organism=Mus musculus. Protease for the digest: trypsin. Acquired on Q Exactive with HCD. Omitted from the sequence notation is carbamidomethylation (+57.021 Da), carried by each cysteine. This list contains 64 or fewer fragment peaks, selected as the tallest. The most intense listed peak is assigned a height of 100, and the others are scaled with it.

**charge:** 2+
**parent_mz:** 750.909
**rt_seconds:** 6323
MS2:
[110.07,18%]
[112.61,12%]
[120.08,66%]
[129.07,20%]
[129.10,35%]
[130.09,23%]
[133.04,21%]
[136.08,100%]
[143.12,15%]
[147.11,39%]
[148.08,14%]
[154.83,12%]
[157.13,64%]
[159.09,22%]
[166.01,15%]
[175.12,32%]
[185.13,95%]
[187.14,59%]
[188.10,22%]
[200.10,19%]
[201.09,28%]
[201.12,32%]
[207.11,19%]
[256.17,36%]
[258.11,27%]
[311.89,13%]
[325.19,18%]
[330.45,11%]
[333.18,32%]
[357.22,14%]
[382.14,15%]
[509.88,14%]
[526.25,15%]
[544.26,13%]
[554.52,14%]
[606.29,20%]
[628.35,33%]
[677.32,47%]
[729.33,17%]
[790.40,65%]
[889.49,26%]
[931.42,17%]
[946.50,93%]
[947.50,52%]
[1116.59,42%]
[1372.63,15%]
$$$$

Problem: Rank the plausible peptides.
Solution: ALAEGLGVIACIGEK (prob. 0.99)

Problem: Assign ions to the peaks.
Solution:
m/z 129.10: y1-H2O
m/z 130.09: y1-NH3
m/z 133.04: C(cam) immonium
m/z 147.11: y1
m/z 157.13: a2
m/z 185.13: b2
m/z 201.09: internal-AE
m/z 256.17: b3
m/z 258.11: internal-AEG
m/z 333.18: y3
m/z 606.29: y5
m/z 677.32: y6
m/z 790.40: y7
m/z 889.49: y8
m/z 946.50: y9
m/z 1116.59: y11